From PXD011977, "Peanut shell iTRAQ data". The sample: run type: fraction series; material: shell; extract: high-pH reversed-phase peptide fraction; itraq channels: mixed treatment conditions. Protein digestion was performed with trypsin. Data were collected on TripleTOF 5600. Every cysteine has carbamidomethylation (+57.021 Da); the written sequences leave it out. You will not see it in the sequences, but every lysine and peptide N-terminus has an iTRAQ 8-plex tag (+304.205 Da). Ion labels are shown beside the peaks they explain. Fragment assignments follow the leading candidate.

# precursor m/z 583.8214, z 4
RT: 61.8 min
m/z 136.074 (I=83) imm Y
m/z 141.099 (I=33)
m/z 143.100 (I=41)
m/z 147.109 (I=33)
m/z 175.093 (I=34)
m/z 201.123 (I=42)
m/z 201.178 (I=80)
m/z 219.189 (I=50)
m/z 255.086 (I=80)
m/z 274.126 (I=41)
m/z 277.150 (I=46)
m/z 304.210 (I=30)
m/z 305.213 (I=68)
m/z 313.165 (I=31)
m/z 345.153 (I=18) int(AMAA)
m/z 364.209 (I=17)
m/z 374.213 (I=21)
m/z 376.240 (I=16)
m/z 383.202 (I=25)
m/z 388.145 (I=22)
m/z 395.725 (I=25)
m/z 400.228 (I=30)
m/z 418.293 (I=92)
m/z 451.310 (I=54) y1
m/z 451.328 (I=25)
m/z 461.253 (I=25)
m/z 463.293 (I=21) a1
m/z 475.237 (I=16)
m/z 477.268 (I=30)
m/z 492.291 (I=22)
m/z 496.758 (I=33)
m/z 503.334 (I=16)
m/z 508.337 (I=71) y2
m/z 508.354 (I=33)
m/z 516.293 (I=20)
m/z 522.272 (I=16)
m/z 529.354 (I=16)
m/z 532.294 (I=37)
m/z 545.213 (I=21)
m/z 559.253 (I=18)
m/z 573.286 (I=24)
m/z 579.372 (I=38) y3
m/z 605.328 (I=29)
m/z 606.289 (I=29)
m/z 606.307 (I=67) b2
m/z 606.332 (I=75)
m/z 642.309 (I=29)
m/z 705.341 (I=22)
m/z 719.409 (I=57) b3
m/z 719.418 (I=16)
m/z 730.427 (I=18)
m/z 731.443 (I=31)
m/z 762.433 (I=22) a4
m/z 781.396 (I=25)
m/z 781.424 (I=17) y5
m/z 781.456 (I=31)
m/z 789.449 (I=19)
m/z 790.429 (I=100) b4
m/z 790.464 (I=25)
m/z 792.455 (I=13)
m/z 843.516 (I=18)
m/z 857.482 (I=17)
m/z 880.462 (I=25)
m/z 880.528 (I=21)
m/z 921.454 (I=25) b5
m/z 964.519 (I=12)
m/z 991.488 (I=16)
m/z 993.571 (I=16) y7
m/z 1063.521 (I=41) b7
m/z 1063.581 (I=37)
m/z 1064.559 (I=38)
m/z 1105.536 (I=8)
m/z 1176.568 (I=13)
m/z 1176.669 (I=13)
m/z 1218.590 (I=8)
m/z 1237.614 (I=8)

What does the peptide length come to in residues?
It contains 16 residues.

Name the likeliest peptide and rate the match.
WDIAMAAIYLVSDAGK [secure]

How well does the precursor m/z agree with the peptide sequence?
Compared with the calculated m/z (583.8262), the error amounts to -8.3 ppm.

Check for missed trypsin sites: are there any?
No, none.

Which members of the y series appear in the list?
y1, y2, y3, y5 and y7.